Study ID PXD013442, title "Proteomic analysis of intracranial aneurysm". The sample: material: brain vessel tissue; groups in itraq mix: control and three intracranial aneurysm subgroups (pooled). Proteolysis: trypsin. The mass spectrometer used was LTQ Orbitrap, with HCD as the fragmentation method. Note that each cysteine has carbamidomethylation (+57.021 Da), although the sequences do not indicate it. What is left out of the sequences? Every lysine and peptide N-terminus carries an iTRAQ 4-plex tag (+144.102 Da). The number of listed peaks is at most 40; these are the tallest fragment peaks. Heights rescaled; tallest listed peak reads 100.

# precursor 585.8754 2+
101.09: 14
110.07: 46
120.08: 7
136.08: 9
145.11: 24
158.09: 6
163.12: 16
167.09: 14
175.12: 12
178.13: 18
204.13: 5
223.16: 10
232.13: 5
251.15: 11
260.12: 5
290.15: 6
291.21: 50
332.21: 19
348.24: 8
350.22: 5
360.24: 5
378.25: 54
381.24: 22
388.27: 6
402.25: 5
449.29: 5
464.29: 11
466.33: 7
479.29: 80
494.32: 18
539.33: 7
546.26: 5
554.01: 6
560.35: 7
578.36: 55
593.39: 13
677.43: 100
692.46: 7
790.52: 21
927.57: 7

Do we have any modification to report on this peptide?
None.

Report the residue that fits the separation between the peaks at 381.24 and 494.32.
Taking the difference yields 113.08, in agreement with leucine or isoleucine (L/I), residue mass 113.08.

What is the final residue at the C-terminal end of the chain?
It is lysine (K).

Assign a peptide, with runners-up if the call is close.
VHIVVTSK (confidence 99%)

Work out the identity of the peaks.
m/z 291.21: y1
m/z 378.25: y2
m/z 479.29: y3
m/z 578.36: y4
m/z 677.43: y5
m/z 790.52: y6
m/z 927.57: y7
m/z 464.29: y7²⁺
m/z 381.24: b2
m/z 494.32: b3
m/z 593.39: b4
m/z 692.46: b5
m/z 360.24: y2-H2O
m/z 560.35: y4-H2O
m/z 466.33: a3
m/z 223.16: internal-HI-CO
m/z 251.15: internal-HI
m/z 350.22: internal-HIV
m/z 449.29: internal-HIVV
m/z 110.07: H immonium
m/z 145.11: whole tag

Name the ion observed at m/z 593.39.
The peak at m/z 593.39 is the ion b4, which here means the first 4 residues (VHIV), charge 1+.

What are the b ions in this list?
b2, b3, b4 and b5.

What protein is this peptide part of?
Collagen alpha-1(XII) chain (COL12A1, Q99715), residues 2651 to 2658.